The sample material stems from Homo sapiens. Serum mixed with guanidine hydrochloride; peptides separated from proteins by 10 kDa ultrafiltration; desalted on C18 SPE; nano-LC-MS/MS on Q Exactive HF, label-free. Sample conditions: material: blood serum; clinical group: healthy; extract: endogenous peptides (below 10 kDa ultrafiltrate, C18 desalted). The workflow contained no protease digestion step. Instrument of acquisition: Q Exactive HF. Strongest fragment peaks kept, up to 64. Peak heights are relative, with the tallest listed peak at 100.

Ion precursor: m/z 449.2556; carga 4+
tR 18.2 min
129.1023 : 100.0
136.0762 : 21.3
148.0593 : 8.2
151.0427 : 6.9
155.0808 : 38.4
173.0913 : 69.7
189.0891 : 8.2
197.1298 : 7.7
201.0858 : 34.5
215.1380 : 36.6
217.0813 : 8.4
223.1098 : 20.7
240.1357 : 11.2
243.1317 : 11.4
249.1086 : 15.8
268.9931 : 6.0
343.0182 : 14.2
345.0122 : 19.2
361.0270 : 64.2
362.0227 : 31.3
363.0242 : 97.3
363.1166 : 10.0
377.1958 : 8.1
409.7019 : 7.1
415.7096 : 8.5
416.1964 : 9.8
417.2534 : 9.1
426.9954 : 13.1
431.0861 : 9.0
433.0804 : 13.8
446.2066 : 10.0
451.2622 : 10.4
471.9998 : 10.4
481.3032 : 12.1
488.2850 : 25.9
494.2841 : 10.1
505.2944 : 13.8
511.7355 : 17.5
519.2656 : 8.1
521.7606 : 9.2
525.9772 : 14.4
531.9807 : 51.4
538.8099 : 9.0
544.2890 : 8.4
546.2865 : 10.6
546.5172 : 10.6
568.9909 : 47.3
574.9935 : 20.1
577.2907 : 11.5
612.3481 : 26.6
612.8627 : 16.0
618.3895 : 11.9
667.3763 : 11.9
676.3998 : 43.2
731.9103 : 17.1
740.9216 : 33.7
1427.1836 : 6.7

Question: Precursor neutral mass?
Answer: By the relation M = (m/z − 1.00728) × 4, M is 1792.993 Da.

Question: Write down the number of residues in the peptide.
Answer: 15 residues long.

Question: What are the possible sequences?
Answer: AEIEKFDKSKLKKTE
Assignment confidence: 99%

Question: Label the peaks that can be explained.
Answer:
m/z 148.0593: y1
m/z 173.0913: a2
m/z 201.0858: b2
m/z 249.1086: y2
m/z 377.1958: y3
m/z 417.2534: y7²⁺
m/z 451.2622: y11³⁺
m/z 481.3032: y8²⁺
m/z 494.2841: y12³⁺
m/z 505.2944: y4
m/z 531.9807: y13³⁺
m/z 538.8099: y9²⁺
m/z 574.9935: y14³⁺
m/z 612.3481: y10²⁺
m/z 618.3895: y5
m/z 676.3998: y11²⁺
m/z 731.9103: y12-H2O²⁺
m/z 740.9216: y12²⁺

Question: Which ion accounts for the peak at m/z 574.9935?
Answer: m/z 574.9935, ion y14³⁺, the last 14 residues (EIEKFDKSKLKKTE), charge 3+.